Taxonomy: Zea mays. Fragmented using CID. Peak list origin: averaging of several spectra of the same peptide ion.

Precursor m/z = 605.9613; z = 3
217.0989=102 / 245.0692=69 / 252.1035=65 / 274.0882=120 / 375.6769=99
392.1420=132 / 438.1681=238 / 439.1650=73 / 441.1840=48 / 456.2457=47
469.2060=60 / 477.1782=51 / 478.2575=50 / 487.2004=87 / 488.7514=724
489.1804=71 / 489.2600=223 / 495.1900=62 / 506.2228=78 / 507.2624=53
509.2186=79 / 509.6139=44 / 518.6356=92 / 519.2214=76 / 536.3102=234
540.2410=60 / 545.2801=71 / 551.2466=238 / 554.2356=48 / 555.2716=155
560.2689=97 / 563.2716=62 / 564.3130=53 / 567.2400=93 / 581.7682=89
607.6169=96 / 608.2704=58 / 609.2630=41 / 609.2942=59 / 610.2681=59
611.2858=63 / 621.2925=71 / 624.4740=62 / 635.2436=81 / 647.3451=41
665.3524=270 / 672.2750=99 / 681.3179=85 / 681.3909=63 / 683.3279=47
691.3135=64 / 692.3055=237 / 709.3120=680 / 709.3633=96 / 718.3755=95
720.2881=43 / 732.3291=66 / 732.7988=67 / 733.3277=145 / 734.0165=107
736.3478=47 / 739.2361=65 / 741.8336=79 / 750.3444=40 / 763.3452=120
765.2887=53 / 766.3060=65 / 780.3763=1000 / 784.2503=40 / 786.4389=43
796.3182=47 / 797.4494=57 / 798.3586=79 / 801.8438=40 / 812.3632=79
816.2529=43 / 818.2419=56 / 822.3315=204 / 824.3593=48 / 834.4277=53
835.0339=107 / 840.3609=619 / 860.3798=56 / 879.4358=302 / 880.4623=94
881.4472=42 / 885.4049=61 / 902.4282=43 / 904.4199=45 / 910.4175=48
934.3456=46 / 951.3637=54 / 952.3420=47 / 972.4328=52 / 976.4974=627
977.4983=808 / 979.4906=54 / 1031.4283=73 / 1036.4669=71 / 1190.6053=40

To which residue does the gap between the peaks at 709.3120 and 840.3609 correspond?
Measured gap 131.0489 versus residue mass 131.0405: a match to methionine (M).

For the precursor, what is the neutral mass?
Neutral mass = 3 × (m/z − 1.00728) = 1814.862 Da.

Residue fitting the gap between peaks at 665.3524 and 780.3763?
The interval measures 115.0239 and matches aspartate (D), residue mass 115.0269.

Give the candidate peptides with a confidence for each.
- HNGEIGTMPVDEFITR | 99%

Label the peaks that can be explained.
536.3102 y4; 665.3524 y5; 780.3763 y6; 879.4358 y7; 976.4974 y8; 488.7514 y8++; 560.2689 y15+++; 252.1035 b2; 438.1681 b4; 551.2466 b5; 608.2704 b6; 709.3120 b7; 840.3609 b8; 469.2060 b9++; 1036.4669 b10; 647.3451 y5-H2O; 763.3452 y6-NH3; 681.3179 y12-NH3++; 691.3135 b7-H2O; 822.3315 b8-H2O; 567.2400 b11-H2O++; 812.3632 b15-H2O++; 245.0692 int. DE; 392.1420 int. DEF; 441.1840 int. PVDE; 439.1650 b4 M+1; 489.2600 y8++ M+1; 609.2630 b6 M+1